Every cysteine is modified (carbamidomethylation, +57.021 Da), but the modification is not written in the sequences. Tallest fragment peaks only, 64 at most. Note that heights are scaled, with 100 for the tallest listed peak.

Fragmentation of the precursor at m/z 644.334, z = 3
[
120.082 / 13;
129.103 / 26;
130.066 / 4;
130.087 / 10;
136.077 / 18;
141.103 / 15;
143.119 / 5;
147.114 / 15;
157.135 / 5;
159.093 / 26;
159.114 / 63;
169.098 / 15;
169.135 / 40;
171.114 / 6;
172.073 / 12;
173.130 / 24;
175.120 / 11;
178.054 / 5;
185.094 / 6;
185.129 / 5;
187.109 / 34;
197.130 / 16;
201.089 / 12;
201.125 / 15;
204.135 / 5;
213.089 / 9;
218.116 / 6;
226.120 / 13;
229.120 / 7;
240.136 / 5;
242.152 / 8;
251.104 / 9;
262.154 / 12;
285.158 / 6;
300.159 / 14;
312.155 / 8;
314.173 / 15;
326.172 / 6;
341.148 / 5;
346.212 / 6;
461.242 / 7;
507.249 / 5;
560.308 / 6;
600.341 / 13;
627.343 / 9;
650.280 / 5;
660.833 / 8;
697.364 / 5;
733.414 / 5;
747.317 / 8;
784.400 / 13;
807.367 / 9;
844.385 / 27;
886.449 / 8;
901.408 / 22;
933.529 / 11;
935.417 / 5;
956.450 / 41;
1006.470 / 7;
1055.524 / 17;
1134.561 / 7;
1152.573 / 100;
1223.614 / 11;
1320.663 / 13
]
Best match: SVIDPVPAPVGDSHVDGAAK
How sure: near certain, 99%
Alternative assignments: none
PTMs: none
Matched intensity: 56%
Cleavages seen: 12 of 19
Protein: Serine/threonine-protein kinase PAK 2 (PAK2, Q13177)
Organism: Homo sapiens
Order taken from the database: S1-V2, I3-V6, G11-D12, G17-A19
What each peak is:
mz,ion
129.103,y1-H2O
130.087,y1-NH3
147.114,y1
159.114,a2
169.098,b2-H2O
169.135,int(PV-CO)
185.094,int(DP-CO)
187.109,b2
197.130,int(PV)
201.125,y2-NH3
213.089,int(DP)
229.120,int(ID)
312.155,int(DPV)
326.172,int(IDP)
346.212,y4
461.242,y5
560.308,y6
660.833,y14²⁺
697.364,y7
784.400,y8
956.450,y10
1055.524,y11
1134.561,y12-H2O
1152.573,y12
1223.614,y13
1320.663,y14

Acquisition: Taxon: Homo sapiens. Recorded for this sample: strain: Jurkat clone E6-1; material: cells; medium: RPMI-1640 with 10% FBS. Digestion enzyme: trypsin. The instrument used was Q Exactive. Fragments with a clear isotope pattern were recalculated as singly charged ions.